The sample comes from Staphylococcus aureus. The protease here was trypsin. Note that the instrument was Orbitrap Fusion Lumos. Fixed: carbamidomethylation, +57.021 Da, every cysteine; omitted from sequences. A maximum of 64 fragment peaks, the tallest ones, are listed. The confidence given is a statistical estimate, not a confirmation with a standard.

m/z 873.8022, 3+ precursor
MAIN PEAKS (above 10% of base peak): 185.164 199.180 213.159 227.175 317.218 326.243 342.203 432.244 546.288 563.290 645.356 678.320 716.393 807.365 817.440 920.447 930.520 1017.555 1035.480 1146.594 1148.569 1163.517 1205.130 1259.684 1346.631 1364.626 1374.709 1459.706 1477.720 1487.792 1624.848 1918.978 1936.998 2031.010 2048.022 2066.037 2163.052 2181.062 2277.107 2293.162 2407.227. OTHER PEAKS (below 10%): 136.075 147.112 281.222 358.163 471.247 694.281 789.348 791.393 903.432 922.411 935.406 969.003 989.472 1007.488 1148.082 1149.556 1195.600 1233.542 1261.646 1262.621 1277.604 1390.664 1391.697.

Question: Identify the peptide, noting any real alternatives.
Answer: VLLLDEPTNHLDLESITAVNDGLK (0.99)

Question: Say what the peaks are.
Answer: 147.11 [y1], 185.16 [a2], 199.18 [internal LL-CO], 213.16 [b2], 227.18 [internal LL], 317.22 [y3], 326.24 [b3], 342.20 [internal LLD], 432.24 [y4], 471.25 [internal LLDE], 546.29 [y5], 563.29 [internal PTNHL], 645.36 [y6], 678.32 [internal PTNHLD], 716.39 [y7], 817.44 [y8], 930.52 [y9], 969.00 [y18^2], 1017.56 [y10], 1146.59 [y11], 1195.60 [y22-NH3^2], 1259.68 [y12], 1374.71 [y13], 1487.79 [y14], 1624.85 [y15], 1918.98 [y18-H2O], 1937.00 [y18], 2048.02 [y19-H2O], 2066.04 [y19], 2163.05 [y20-H2O], 2181.06 [y20], 2277.11 [y21-NH3], 2407.23 [y22]